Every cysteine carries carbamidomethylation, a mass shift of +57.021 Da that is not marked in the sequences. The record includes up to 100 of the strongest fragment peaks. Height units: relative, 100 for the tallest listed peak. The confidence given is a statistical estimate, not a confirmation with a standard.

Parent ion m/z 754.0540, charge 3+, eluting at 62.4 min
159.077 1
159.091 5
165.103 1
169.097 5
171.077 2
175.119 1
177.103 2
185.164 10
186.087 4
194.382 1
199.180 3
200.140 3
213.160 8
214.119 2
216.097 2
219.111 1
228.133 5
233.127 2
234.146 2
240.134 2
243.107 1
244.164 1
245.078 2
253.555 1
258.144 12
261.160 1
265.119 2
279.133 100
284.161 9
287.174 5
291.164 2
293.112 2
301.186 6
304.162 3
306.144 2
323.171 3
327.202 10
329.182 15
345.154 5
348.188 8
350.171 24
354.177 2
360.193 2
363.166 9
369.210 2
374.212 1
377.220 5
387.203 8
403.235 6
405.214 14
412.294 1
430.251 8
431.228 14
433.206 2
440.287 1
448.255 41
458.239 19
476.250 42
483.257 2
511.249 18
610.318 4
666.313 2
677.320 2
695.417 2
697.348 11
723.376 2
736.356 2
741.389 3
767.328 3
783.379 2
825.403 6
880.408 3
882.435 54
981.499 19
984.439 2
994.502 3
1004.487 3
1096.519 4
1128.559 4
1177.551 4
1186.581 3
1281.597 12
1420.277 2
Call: IVNISSVSSSTGFVGQSVYGGSK, probability 0.99
Mods: none | Theoretical neutral mass: 2259.1383 Da | Error: +0.8 ppm | Explained intensity: 32% | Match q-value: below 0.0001 | Protein match: Ketoreductase domain-containing protein (SMACR_05535, A0A8S8ZXI2) | Protein positions: 149-171 | Stretches of unproven order: I1-V2, S5-G12, S22-K23
Assigned peaks: 882.435 is y9, 350.171 is SVY internal, 981.499 is y10, 511.249 is y5, 405.214 is TGFV internal, 697.348 is y7, 327.202 is b3, 185.164 is a2, 348.188 is y4, 213.160 is b2, 825.403 is y8, 610.318 is y6, 1128.559 is y11, 306.144 is TGF internal, 433.206 is y9-NH3^2, 695.417 is b7-H2O, 291.164 is y3, 234.146 is y2, 440.287 is b4, 412.294 is a4

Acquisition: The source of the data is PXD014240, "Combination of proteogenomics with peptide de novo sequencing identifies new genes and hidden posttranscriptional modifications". In terms of species, the sample is from Sordaria macrospora. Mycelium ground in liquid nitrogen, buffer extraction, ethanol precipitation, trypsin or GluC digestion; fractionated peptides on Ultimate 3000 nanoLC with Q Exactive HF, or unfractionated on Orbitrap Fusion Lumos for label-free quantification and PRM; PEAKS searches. Conditions of this sample: strain: R19027 (wild type); genotype: wild type; genome: PRJNA391581; material: mycelium; time: 7 days; medium: BMM liquid medium; method: trypsin digestion, pH 8. The digestion used trypsin.